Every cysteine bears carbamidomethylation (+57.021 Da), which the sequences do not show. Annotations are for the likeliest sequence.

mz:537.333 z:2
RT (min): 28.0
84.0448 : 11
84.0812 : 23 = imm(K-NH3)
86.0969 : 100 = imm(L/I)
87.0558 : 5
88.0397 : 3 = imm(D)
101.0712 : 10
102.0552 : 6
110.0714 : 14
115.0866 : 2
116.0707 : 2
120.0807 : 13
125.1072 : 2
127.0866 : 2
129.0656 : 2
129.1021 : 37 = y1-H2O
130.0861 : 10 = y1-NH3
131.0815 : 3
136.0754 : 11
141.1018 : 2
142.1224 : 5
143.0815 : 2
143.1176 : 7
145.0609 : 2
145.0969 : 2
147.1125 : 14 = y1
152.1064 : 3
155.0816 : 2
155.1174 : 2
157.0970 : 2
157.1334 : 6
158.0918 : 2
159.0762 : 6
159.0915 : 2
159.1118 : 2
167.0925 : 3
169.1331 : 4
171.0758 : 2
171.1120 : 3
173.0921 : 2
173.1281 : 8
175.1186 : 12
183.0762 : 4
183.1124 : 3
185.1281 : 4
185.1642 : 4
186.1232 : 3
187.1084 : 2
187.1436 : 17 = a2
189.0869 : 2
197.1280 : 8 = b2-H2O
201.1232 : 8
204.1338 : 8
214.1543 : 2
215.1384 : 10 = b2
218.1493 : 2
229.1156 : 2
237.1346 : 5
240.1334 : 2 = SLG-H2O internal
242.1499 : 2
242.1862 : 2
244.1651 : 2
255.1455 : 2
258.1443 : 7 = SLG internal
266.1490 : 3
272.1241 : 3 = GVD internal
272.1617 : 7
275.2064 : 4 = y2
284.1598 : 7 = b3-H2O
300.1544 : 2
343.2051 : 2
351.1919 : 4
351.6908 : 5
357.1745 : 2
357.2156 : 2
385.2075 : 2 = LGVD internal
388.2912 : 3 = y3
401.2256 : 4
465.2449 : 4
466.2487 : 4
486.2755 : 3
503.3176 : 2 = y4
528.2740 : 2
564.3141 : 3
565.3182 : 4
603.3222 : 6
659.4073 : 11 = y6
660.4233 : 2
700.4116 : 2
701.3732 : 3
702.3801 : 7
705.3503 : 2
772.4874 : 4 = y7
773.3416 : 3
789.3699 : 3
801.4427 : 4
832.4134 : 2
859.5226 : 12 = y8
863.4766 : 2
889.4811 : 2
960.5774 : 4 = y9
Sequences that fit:
1) LTSLGVDLKK (confidence 99%)
Calculated mass: 1072.6492 Da; Matched intensity: 48%; Cleavages seen: 8 of 9; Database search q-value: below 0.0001; Organism: Phaeodactylum tricornutum; Neutral mass: 1072.651 Da; Residues whose order the peaks leave open: G5-V6
Likely co-fragmented peptide: TGIVHVNFGK, charge 2, m/z 536.30; its peaks: b2 159.0762, y2 204.1338, b3 272.1617, y4 465.2449, y5 564.3141, y6 701.3732

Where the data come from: The specimen is from Phaeodactylum tricornutum. Recorded for this sample: material: cells. Peptides were produced with trypsin as the protease. The data come from Q Exactive Plus.